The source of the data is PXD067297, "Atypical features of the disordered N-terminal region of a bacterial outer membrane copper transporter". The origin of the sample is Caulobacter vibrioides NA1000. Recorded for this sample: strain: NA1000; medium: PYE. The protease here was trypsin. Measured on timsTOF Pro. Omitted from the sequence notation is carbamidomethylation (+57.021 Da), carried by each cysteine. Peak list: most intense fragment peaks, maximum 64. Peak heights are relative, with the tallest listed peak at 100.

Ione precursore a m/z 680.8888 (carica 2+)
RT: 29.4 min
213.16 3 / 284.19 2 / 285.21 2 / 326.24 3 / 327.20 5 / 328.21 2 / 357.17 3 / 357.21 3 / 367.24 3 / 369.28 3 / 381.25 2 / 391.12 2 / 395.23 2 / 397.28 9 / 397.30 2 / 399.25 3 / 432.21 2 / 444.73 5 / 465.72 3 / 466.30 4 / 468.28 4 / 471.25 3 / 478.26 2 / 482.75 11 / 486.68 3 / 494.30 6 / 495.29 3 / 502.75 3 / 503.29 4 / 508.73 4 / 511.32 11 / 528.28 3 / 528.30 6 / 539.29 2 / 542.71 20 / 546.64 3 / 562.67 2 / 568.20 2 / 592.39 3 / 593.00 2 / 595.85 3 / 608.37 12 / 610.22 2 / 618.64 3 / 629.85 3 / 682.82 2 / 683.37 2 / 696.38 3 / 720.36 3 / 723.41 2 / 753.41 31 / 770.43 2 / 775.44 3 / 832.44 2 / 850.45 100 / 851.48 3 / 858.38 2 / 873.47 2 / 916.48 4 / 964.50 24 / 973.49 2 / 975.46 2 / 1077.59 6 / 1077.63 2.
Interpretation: ALVLNPPGAGPQAR
P(correct): 0.80
Observed mass: 1359.763 Da
Peak labels: 850.45 -> y9, 753.41 -> y8, 964.50 -> y10, 608.37 -> b6, 482.75 -> y10++, 511.32 -> b5, 397.28 -> b4, 528.30 -> y5, 494.30 -> b5-NH3, 1077.59 -> y11, 327.20 -> internal VLN, 326.24 -> internal LVL, 213.16 -> internal LV, 539.29 -> y11++, 873.47 -> b10-NH3, 284.19 -> b3